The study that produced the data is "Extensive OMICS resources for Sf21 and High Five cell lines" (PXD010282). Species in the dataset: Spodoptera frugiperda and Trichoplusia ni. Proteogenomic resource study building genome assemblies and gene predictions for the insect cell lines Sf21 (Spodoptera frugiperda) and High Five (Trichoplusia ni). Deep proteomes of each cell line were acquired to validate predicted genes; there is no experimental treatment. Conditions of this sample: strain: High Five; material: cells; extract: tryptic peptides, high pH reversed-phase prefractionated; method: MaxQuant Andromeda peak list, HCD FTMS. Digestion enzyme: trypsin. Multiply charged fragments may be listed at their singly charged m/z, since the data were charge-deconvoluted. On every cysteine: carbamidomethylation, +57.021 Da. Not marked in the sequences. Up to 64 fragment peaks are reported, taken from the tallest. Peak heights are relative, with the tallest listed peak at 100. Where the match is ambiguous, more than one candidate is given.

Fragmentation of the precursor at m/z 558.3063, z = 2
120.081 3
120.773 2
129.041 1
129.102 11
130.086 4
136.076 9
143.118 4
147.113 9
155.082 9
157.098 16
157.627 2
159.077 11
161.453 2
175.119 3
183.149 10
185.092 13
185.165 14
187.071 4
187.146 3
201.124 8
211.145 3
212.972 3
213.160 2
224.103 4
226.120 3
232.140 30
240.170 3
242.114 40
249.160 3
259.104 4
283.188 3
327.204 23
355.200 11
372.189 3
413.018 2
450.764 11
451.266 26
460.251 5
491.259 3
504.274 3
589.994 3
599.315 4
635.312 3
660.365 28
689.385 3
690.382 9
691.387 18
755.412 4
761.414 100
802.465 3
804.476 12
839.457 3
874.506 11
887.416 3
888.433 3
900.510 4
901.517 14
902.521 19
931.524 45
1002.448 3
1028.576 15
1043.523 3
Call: SPGITTVIN(deam)GR
P(correct): 0.98
Modified residues: deamidation on N9 | Formula: C47H82N14O17 | Monoisotopic mass: 1114.5982 Da | Mass error: -0.2 ppm | Share of listed intensity explained: 60% | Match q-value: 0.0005
Peak identities: 761.414 [y7]; 931.524 [y9]; 242.114 [b3]; 232.140 [y2]; 660.365 [y6]; 327.204 [a4]; 157.098 [a2]; 1028.576 [y10]; 185.165 [VI-28 internal]; 185.092 [b2]; 874.506 [y8]; 355.200 [b4]; 155.082 [PG internal]; 201.124 [TV internal]; 460.251 [y4]; 224.103 [b3-18]; 175.119 [y1]; 213.160 [VI internal]